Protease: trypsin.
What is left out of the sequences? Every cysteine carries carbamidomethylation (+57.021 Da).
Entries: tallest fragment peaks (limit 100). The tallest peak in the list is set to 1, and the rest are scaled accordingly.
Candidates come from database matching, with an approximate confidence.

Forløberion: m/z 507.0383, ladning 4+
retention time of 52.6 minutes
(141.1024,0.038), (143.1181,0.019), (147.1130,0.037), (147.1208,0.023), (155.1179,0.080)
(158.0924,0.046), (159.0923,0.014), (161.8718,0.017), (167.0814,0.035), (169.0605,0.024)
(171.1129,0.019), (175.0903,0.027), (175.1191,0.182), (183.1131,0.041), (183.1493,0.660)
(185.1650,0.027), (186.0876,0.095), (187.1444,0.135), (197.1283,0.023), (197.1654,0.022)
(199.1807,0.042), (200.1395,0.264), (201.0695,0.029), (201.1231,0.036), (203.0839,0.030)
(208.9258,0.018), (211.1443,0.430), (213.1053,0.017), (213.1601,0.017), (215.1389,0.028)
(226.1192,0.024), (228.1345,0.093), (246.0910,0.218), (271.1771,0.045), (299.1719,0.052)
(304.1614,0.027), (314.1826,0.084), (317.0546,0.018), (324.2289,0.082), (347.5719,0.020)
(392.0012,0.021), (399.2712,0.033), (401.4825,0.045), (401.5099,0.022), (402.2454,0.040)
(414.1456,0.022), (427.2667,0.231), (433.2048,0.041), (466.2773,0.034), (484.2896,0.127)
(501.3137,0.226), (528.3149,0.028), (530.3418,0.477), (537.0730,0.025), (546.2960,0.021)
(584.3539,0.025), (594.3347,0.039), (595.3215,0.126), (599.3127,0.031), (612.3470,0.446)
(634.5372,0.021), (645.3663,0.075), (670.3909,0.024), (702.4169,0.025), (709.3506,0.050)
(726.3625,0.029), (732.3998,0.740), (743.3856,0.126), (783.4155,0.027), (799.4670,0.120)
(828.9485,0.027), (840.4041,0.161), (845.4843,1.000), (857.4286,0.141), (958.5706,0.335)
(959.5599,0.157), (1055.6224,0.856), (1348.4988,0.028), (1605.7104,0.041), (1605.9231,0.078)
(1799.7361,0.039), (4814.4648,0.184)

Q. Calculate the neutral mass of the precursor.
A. It comes to 2024.124 Da, via (m/z − 1.00728) × 4.

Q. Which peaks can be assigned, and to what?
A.
845.4843 → y(7)
1055.6224 → y(9)
732.3998 → y(6)
183.1493 → int IP-CO
530.3418 → y(4)
612.3470 → b(7)
211.1443 → int IP
958.5706 → y(8)
200.1395 → b(2)
427.2667 → b(5)
246.0910 → int MN
175.1191 → y(1)
840.4041 → b(9)-NH3
857.4286 → b(9)
484.2896 → b(6)
743.3856 → b(8)
595.3215 → b(7)-NH3
186.0876 → int GQ
228.1345 → int NI
314.1826 → b(4)
324.2289 → int IPL
645.3663 → y(5)
299.1719 → int LGQ
158.0924 → y(1)-NH3
271.1771 → y(2)-NH3
183.1131 → b(2)-NH3
402.2454 → y(3)
594.3347 → b(7)-H2O
201.1231 → int LS
466.2773 → b(6)-H2O
399.2712 → a(5)
726.3625 → b(8)-NH3
528.3149 → y(9)++
584.3539 → a(7)
171.1129 → int GL
143.1181 → int GL-CO

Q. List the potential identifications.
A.
1. KAGGLGQMNIPLLSDKNLR - very high, 99%

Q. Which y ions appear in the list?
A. y1, y3, y4, y5, y6, y7, y8 and y9.

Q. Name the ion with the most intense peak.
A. m/z 845.4843 is y(7): the last 7 residues (LSDKNLR), charge 1+.